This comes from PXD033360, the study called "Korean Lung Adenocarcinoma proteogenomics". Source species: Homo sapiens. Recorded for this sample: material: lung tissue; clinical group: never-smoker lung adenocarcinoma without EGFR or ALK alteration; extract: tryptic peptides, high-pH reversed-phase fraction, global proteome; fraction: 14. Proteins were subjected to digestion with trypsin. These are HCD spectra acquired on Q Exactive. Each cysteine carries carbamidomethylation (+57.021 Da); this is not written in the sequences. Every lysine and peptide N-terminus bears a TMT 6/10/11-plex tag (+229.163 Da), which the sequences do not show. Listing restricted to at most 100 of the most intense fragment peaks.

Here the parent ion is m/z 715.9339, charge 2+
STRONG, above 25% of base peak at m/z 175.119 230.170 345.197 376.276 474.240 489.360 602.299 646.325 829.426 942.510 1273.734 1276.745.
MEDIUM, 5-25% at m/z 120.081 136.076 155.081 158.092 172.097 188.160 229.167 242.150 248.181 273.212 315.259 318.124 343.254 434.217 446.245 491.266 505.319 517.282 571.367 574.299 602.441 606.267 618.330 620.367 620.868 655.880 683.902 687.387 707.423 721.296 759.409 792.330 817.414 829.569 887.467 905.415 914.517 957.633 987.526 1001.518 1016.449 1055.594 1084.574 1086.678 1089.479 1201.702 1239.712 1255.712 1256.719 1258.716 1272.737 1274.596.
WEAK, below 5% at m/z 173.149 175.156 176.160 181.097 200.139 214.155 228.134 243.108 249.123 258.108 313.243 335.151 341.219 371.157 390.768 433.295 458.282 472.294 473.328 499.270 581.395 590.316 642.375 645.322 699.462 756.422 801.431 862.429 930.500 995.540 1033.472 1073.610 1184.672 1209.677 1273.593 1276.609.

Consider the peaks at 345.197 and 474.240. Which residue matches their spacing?
A residue mass of 129.043, that of glutamate (E), matches the observed gap of 129.043.

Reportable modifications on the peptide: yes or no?
Modifications to report: none.

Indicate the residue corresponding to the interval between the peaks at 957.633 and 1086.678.
The step is 129.045; glutamate (E) has residue mass 129.043 and matches it.

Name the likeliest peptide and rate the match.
{"DEQINLLK": "98%"}

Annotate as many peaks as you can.
intact tag at 230.170; internal INL at 341.219; b1 at 345.197; y1 at 376.276; a2 at 446.245; b2 at 474.240; y2 at 489.360; a3 at 574.299; b3 at 602.299; y3 at 602.441; y4-NH3 at 699.462; p-NH3^2+ at 707.423; a5 at 801.431; b5 at 829.426; y5 at 829.569; a6 at 914.517; b6 at 942.510; y6 at 957.633; b7 at 1055.594; y7 at 1086.678

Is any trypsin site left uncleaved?
Missed cleavages: none.

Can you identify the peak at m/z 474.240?
Identity of m/z 474.240: b2 - the first 2 residues (DE), charge 1+.

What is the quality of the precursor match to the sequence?
Theoretical m/z = 715.9346, thus error = -1.0 ppm.

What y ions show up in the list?
y1, y2, y3, y5, y6 and y7.